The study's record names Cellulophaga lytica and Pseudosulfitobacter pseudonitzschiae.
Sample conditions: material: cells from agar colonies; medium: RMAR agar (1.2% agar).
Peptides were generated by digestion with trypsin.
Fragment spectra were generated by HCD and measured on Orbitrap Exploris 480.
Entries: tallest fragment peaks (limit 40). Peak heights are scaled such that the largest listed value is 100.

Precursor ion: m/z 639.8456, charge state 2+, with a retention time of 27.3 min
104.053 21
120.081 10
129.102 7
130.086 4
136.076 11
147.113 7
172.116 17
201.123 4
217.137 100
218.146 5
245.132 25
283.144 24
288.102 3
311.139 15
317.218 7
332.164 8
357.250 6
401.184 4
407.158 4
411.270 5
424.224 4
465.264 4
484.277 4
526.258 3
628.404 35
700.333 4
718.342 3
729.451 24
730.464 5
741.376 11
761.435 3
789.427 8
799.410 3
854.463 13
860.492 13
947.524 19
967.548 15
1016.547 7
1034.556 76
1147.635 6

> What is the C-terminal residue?
K = lysine.

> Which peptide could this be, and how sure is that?
MLSSMTPTIVAK [99%]

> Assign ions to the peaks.
| m/z | ion |
|---|---|
| 147.113 | y1 |
| 317.218 | y3 |
| 628.404 | y6 |
| 729.451 | y7 |
| 860.492 | y8 |
| 947.524 | y9 |
| 1034.556 | y10 |
| 1147.635 | y11 |
| 245.132 | b2 |
| 332.164 | b3 |
| 129.102 | y1-H2O |
| 130.086 | y1-NH3 |
| 201.123 | y2-NH3 |
| 465.264 | y9-H2O^2 |
| 1016.547 | y10-H2O |
| 401.184 | b4-H2O |
| 217.137 | a2 |
| 407.158 | internal SSMT |
| 104.053 | imm M |

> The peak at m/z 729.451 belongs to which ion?
The ion y7 accounts for m/z 729.451: the last 7 residues (TPTIVAK), charge 1+.

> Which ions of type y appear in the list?
y1, y3, y6, y7, y8, y9, y10 and y11.